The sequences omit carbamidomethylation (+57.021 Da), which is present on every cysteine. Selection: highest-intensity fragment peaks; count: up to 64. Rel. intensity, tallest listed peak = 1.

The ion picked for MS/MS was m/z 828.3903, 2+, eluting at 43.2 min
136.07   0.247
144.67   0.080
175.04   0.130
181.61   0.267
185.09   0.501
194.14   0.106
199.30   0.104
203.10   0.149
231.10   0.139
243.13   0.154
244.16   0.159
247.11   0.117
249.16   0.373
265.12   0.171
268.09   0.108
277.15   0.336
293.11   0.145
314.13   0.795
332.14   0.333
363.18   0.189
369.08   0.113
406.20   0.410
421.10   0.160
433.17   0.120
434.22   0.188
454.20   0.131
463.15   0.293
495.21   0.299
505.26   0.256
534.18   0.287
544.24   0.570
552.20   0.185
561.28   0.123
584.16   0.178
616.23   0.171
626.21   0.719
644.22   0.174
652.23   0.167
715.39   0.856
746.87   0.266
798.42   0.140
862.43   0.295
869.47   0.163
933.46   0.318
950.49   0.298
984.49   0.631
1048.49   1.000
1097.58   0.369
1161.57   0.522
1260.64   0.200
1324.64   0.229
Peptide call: TTEYIDAM(+15.99)PIAASEK (prob. 0.99)
Modified residues: oxidation on M8; Molecular formula: C71H114N16O27S; Monoisotopic mass: 1654.7760 Da; Share of listed intensity explained: 63%; Backbone bonds with an ion: 10 of 14; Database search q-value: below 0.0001; Observed mass: 1654.766 Da
Peak identities:
Y immonium 136.07
b2-H2O 185.09
b2 203.10
TE internal 231.10
YI-CO internal 249.16
EY-CO internal 265.12
YI internal 277.15
EY internal 293.11
b3-H2O 314.13
b3 332.14
y3 363.18
EYI internal 406.20
y4 434.22
b4 495.21
y5 505.26
y7 715.39
y8 862.43
y9-CH4SO 869.47
y9 933.46
y10-CH4SO 984.49
y10 1048.49
y11-CH4SO 1097.58
y11 1161.57
y12-CH4SO 1260.64
y12 1324.64

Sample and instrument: Enzyme: trypsin. MS instrument: Orbitrap Fusion Lumos | fragmentation: HCD.